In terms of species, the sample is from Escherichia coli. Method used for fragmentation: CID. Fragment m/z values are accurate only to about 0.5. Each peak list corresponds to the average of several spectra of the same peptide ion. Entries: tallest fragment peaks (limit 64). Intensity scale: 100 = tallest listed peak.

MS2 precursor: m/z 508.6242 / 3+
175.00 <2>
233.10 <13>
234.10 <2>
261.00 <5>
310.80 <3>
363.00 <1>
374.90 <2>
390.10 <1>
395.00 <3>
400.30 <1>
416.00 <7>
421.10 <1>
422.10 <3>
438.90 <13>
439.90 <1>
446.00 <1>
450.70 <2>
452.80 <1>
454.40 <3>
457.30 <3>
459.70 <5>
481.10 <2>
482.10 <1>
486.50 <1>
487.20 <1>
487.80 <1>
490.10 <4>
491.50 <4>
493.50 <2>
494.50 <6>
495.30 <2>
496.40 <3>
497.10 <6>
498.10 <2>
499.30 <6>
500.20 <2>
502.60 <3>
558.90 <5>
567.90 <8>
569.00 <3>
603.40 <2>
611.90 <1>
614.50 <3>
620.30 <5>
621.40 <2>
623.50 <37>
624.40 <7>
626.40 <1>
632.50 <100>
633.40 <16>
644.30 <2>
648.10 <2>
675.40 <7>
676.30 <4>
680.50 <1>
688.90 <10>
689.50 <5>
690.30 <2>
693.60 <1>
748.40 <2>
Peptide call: FIEEEKKGFLKR
Confidence in the match: 99%
Modified residues: none | Elemental formula: C71H114N18O19 | Explained intensity: 59%
Explained peaks: 175.00 y1, 620.30 y5, 438.90 y7²⁺, 567.90 y9²⁺, 632.50 y10²⁺, 688.90 y11²⁺, 261.00 b2, 481.10 b8²⁺, 675.40 b11²⁺, 623.50 y10-H2O²⁺, 233.10 a2, 621.40 y5 M+1